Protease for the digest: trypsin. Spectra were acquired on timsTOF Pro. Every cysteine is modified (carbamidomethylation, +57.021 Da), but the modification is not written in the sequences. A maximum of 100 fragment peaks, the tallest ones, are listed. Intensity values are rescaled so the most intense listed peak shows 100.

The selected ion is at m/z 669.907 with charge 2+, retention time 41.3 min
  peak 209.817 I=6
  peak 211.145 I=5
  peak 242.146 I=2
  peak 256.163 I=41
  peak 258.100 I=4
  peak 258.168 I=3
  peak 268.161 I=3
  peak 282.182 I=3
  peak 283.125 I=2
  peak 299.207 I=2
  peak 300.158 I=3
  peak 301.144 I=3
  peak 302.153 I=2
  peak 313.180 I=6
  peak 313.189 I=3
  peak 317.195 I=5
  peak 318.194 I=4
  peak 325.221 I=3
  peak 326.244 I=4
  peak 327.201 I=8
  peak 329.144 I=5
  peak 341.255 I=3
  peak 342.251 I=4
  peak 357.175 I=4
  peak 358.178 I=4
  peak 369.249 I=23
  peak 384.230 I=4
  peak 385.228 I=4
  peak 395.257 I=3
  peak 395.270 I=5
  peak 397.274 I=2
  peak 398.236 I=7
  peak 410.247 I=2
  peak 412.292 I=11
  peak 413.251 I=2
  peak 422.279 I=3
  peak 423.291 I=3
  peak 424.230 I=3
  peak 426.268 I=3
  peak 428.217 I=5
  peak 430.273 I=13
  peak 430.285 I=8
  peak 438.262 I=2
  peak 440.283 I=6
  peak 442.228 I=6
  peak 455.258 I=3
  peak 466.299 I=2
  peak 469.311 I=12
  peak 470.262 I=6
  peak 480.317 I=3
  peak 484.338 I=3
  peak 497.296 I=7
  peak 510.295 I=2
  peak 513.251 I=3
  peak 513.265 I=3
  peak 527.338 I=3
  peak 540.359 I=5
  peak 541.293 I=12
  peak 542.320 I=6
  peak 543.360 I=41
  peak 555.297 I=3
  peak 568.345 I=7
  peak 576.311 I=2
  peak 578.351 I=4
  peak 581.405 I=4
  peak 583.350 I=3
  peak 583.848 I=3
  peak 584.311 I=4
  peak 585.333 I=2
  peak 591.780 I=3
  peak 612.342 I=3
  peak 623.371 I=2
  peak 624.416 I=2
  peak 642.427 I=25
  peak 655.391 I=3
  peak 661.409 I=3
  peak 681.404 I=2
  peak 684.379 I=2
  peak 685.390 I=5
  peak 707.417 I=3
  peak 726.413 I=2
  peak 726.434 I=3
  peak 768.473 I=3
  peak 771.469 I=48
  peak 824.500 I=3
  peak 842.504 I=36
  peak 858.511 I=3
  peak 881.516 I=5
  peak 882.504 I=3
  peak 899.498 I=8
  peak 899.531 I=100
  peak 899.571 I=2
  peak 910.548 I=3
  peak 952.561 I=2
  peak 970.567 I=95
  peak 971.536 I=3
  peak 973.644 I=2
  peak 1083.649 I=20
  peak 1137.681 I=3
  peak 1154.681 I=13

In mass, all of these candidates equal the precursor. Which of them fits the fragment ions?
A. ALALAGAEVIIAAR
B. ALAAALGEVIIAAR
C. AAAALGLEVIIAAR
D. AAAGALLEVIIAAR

Result: A, ALALAGAEVIIAAR. Counting the matched b and y ions gives 15 for A, 12 for B, 8 for C and 7 for D.

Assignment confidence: high
Assignments:
m/z 899.531: y9
m/z 970.567: y10
m/z 771.469: y7
m/z 256.163: b3
m/z 543.360: y5
m/z 842.504: y8
m/z 642.427: y6
m/z 369.249: b4
m/z 1083.649: y11
m/z 1154.681: y12
m/z 430.273: y4
m/z 412.292: a5
m/z 568.345: b7
m/z 542.320: y11²⁺
m/z 440.283: b5
m/z 329.144: int(AGAE)
m/z 317.195: y3
m/z 881.516: y9-H2O
m/z 357.175: int(GAEV)
m/z 326.244: int(VII)
m/z 313.189: int(ALAG)
m/z 882.504: y9-NH3
m/z 341.255: a4
m/z 1137.681: y12-NH3
m/z 422.279: b5-H2O
m/z 824.500: y8-H2O
m/z 413.251: y4-NH3
m/z 952.561: y10-H2O